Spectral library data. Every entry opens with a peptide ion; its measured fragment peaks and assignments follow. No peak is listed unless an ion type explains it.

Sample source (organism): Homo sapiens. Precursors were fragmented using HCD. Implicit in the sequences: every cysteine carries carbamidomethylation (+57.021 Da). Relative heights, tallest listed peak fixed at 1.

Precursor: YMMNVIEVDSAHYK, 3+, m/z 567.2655
BEGIN PEAKS
1160.596(0.090) = y10
1061.528(0.322) = y9
948.443(0.612) = y8
930.431(0.130) = y8-H2O
819.401(0.333) = y7
720.332(0.409) = y6
639.267(0.224) = b5
605.305(0.254) = y5
540.196(0.090) = b4
447.237(0.162) = y3
411.163(0.087) = internal DSAH
377.132(0.136) = internal MMN
345.160(0.311) = internal MNV
310.177(0.122) = y2
295.112(0.208) = b2
267.117(0.602) = a2
246.091(0.509) = internal MN
243.135(0.146) = internal IE
215.140(0.160) = internal IE-CO
214.119(0.129) = internal NV
186.124(0.193) = internal NV-CO
147.113(0.183) = y1
136.076(1.000) = immonium Y
130.087(0.119) = y1-NH3
129.103(0.302) = y1-H2O
110.072(0.304) = immonium H
104.054(0.218) = immonium M
102.056(0.155) = immonium E
END PEAKS
Posterior probability: 99%

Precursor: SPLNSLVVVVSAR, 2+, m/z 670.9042
BEGIN PEAKS
1157.711(0.253) = y11 13C
1156.714(0.205) = y11
1043.627(0.851) = y10
929.584(0.654) = y9
842.547(0.454) = y8
729.466(1.000) = y7
662.394(0.290) = precursor-NH3 2+
630.398(0.996) = y6
531.329(0.414) = y5
412.222(0.230) = b4
395.198(0.153) = b4-NH3
333.192(0.231) = y3
325.190(0.224) = internal PLN
298.179(0.208) = b3
280.168(0.180) = b3-H2O
211.146(0.163) = internal PL
185.094(0.518) = b2
183.151(0.185) = internal PL-CO
175.121(0.262) = y1
157.098(0.361) = a2
END PEAKS
Posterior probability: 99%

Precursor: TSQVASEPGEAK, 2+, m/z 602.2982
BEGIN PEAKS
998.481(0.048) = y10-NH3
887.448(0.218) = y9
788.379(0.521) = y8
717.342(0.262) = y7
630.309(0.054) = y6
612.298(0.077) = y6-H2O
501.267(1.000) = y5
499.251(0.139) = y10-H2O 2+
483.256(0.065) = y5-H2O
416.214(0.046) = b4
404.213(0.041) = y4
355.161(0.157) = internal PGEA
317.146(0.110) = b3
299.135(0.133) = b3-H2O
284.124(0.132) = internal EPG
228.134(0.046) = internal QV
218.150(0.132) = y2
216.098(0.118) = internal SQ
200.140(0.097) = y2-H2O
189.087(0.081) = b2
171.077(0.058) = b2-H2O
161.092(0.097) = a2
147.113(0.084) = y1
130.086(0.052) = y1-NH3
129.102(0.109) = y1-H2O
END PEAKS
Posterior probability: 99%

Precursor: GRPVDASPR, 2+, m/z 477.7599
BEGIN PEAKS
741.390(0.772) = y7
683.351(0.158) = b7
665.339(0.055) = b7-H2O
596.313(0.030) = b6
545.266(0.164) = y5
525.278(0.774) = b5
430.242(1.000) = y4
412.231(0.111) = y4-H2O
371.199(0.096) = y7 2+
359.204(0.036) = y3
312.156(0.095) = internal PVD
272.172(0.095) = y2
255.145(0.292) = y2-NH3
214.130(0.478) = b2
197.129(0.033) = internal PV
197.104(0.907) = b2-NH3
175.119(0.141) = y1
169.134(0.160) = internal PV-CO
158.093(0.080) = y1-NH3
END PEAKS
Posterior probability: 99%